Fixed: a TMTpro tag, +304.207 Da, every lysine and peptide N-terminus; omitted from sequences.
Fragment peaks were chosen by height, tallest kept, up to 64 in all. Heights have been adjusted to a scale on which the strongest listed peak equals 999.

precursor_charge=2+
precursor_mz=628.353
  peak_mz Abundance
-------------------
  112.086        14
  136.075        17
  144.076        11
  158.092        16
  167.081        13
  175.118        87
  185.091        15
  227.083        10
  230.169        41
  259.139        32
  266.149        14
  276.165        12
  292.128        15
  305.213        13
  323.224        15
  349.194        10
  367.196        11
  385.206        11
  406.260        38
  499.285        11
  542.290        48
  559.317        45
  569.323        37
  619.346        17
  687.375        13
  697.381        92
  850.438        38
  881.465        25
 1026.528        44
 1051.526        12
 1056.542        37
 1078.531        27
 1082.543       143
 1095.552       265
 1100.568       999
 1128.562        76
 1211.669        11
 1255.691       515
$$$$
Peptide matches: {"TYQPSVTR": 0.99}
Modified residues: only the fixed ones
Monoisotopic mass: 1254.6893 Da
Share of listed intensity explained: 37%
Backbone bonds with an ion: 6 of 7
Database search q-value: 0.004
Precursor neutral mass: 1254.691 Da
Residues the ladder does not order: P4-S5
Peak annotations: imm(R-NH3) (112.086); imm(Y) (136.075); y1-NH3 (158.092); y1 (175.118); y2-NH3 (259.139); y2 (276.165); whole tag (305.213); b1 (406.260); y5-NH3 (542.290); y5 (559.317); b2 (569.323); p-H2O^2 (619.346); y6 (687.375); b3 (697.381); y7 (850.438); b5 (881.465); p (1255.691)

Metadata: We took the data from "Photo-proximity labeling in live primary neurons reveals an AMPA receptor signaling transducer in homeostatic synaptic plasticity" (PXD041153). Experimental condition: organism: Rattus norvegicus; material: primary neurons. Proteins were proteolysed with trypsin. The instrument was Orbitrap Exploris 480. Where isotope peaks gave a fragment's charge, it was converted to its singly charged m/z.